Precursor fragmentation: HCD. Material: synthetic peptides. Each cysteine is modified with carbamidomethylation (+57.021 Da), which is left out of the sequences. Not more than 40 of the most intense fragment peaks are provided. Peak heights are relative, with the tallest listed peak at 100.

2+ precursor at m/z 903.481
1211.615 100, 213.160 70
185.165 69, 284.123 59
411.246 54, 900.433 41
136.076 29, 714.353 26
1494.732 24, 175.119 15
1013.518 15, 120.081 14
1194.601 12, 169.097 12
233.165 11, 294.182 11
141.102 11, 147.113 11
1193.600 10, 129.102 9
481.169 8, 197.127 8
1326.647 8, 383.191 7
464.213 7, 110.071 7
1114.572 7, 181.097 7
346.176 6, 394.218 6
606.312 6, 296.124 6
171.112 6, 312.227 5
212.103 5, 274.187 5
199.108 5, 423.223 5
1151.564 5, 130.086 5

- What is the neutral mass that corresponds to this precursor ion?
  1804.947 Da [(m/z − 1.00728) × 2].

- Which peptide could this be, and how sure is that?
  VIVPADPTLWSTDHVR 99%

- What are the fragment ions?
  1211.62 y10
213.16 b2
185.17 a2
284.12 int. PAD
411.25 y3
900.43 y7
714.35 y6
1494.73 y13
175.12 y1
1013.52 y8
1194.60 y10-NH3
169.10 int. PA
141.10 int. PA-CO
1193.60 y10-H2O
197.13 int. VP
1326.65 y11
383.19 int. VPAD
110.07 immonium H
1114.57 y9
181.10 int. PT-H2O
394.22 y3-NH3
606.31 y10^2
171.11 int. PT-CO
312.23 b3
274.19 y2
199.11 int. PT

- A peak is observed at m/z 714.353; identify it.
  The ion observed at m/z 714.353 is y6. It represents the last 6 residues (STDHVR), charge 1+.